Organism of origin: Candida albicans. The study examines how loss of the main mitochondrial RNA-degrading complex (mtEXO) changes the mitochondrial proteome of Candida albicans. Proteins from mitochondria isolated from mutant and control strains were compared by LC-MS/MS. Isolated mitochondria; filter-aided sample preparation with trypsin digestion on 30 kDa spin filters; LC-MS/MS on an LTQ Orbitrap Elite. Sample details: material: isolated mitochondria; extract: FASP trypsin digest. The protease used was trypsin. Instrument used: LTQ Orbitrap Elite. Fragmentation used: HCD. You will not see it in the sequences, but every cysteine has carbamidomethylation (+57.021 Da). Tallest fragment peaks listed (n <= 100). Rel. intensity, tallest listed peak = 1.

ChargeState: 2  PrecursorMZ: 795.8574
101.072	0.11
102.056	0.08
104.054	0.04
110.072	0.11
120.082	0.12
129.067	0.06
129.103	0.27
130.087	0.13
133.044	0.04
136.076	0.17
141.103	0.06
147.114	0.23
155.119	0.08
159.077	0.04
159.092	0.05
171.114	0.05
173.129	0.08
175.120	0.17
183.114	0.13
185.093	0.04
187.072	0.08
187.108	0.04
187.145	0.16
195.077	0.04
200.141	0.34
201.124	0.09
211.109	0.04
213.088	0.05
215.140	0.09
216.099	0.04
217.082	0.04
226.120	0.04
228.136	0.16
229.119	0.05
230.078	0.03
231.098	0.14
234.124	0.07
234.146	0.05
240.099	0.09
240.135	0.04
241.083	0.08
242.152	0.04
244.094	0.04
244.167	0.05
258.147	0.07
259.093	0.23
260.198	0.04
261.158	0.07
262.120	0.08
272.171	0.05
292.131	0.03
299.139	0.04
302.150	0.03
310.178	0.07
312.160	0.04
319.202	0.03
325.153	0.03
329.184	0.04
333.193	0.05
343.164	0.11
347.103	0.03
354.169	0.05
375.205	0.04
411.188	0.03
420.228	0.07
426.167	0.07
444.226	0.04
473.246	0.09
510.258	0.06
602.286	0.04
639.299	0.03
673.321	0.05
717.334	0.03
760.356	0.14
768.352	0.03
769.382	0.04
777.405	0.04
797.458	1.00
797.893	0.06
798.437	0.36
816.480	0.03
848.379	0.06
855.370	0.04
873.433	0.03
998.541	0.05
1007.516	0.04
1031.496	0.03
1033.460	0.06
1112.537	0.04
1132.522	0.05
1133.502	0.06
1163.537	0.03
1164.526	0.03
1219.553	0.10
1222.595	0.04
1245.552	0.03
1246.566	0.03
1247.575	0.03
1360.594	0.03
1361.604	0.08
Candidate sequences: {"EELGECLSAEYYK": "secure"}
Modified residues: only the fixed ones
Molecular formula: C69H103N15O26S
Precursor error: +5.2 ppm
Backbone bonds with an ion: 10 of 12
Order taken from the database: G4-E5
Peak labels: y1-H2O = 129.103, y1 = 147.114, b2 = 259.093, immonium Y = 136.076, a2 = 231.098, y6 = 760.356, y1-NH3 = 130.087, y10 = 1219.553, y3 = 473.246, a1 = 102.056, b2-H2O = 241.083, y2 = 310.178, y8 = 1033.460, y5 = 673.321, b3-H2O = 354.169, immonium C(cam) = 133.044, y4 = 602.286, internal-GEC = 347.103, b4-H2O = 411.188, y7 = 873.433
Probably co-isolated: NIDLNYSEESFEK (2+, m/z 794.36): b2 = 228.136, b3 = 343.164, y4 = 510.258, y5 = 639.299, y11 = 1360.594